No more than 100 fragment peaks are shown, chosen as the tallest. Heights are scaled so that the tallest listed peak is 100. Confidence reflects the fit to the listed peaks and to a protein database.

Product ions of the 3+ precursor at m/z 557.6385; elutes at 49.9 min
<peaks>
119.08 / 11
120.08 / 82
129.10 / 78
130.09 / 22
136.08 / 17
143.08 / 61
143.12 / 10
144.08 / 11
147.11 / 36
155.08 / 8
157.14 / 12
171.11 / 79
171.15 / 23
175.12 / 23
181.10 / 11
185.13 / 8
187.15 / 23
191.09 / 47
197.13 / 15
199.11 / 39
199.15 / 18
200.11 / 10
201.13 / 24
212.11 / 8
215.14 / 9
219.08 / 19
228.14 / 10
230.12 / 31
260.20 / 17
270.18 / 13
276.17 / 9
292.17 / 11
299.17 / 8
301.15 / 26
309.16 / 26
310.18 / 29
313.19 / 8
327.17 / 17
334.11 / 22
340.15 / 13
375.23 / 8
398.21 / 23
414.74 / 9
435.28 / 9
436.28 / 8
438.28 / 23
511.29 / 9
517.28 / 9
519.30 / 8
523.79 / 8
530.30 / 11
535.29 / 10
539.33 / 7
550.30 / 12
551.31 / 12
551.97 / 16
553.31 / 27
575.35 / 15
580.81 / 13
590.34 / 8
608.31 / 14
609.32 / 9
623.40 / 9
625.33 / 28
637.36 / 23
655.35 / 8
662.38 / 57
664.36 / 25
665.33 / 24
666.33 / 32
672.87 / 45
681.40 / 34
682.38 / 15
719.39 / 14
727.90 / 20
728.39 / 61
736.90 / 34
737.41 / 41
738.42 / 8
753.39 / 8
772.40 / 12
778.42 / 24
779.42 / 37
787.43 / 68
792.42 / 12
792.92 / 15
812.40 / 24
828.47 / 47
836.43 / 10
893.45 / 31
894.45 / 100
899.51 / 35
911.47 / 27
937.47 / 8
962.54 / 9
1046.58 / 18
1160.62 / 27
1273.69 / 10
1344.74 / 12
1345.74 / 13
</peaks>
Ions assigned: y(1) +K (147.11); y(2) +Y (310.18); y(3) +K (438.28); y(4) +D (553.31); y(5) +K (681.40); y(6) +F (828.47); y(6)++ (414.74); y(7) +A (899.51); y(8) +F (1046.58); y(8)++ (523.79); y(9) +N (1160.62); y(9)++ (580.81); y(10) +L (1273.69); y(10)++ (637.36); y(11) +A (1344.74); y(11)++ (672.87); y(12)++ +Q (736.90); y(13)++ +T (787.43); b(2) +PT (199.11); b(3) +Q (327.17); b(4) +A (398.21); b(5) +L (511.29); b(6) +N (625.33); b(7) +F (772.40); y(1)-H2O (129.10); y(1)-NH3 (130.09); y(2)-H2O (292.17); y(4)-H2O (535.29); y(12)-H2O++ (727.90); y(12)-NH3++ (728.39); y(13)-H2O++ (778.42); b(2)-H2O (181.10); b(3)-H2O (309.16); b(6)-NH3 (608.31); a(2) (171.11); a(3) (299.17); p-NH3+++ (551.97); internal AL-CO (157.14); internal AL (185.13); internal QA (200.11); internal TQ-H2O (212.11); internal LN (228.14); internal TQ (230.12); internal FK (276.17); internal TQA (301.15); internal FKDK (519.30); immonium F (120.08); immonium Y (136.08); y(12)++ isotope (737.41); y(11) isotope (1345.74)
First choice: PTQALNFAFKDKYK, probability 99%
Mods: none | Residues the ladder does not order: none

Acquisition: The sample is from Homo sapiens. Fragment ions were generated by HCD.